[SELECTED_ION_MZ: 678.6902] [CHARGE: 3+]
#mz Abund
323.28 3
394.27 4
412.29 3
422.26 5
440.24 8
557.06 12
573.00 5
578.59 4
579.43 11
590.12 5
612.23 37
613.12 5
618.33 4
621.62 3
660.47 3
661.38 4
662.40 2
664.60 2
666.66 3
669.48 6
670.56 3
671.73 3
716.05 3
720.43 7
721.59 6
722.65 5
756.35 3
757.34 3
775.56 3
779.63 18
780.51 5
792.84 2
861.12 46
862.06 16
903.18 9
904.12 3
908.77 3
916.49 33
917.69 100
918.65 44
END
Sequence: SILYDENSIHKIEMITK - strong
Error: -0.8 ppm
Residues the ladder does not order: S1-I2, D5-S8, I9-K17
Peak labels: 557.06 is y9 2+, 612.23 is y15 3+, 779.63 is y13 2+, 861.12 is y14 2+, 917.69 is y15 2+

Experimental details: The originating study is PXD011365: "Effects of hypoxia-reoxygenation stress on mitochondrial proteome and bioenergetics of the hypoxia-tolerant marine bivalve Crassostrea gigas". This sample is of Magallana gigas origin. Sample conditions: material: gill mitochondria; extract: phosphoprotein-enriched mitochondrial proteins. Peptides were produced with trypsin as the protease. MS2 resolution: low (0.5 m/z tolerance).